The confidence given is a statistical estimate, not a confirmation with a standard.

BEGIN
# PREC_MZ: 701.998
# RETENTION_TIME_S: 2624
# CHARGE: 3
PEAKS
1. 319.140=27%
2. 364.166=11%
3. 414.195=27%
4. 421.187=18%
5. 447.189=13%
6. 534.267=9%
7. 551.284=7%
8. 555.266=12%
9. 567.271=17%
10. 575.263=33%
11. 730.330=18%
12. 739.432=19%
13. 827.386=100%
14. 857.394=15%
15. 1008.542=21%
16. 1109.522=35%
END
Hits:
- GNFFLTWEPGQPYWQPH (confidence 90%)
Elemental formula: C103H130N24O25; Share of listed intensity explained: 73%; Termini: one end was not made by the enzyme; Order not fixed by the main ion series: G1-F3, F4-E8, P9-Q11, W14-H17
Peaks accounted for:
827.386	y6
1109.522	y9
575.263	int. QPYW
319.140	b3
414.195	y6^2+
730.330	y5
567.271	y4
555.266	y9^2+
364.166	y3-17

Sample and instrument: The sample was obtained from Arabidopsis thaliana. Conditions of this sample: strain: Col-0; time: 2.5 weeks growth; medium: soil, 16 hour photoperiod. enzyme=trypsin. What were the spectra measured on? Q Exactive.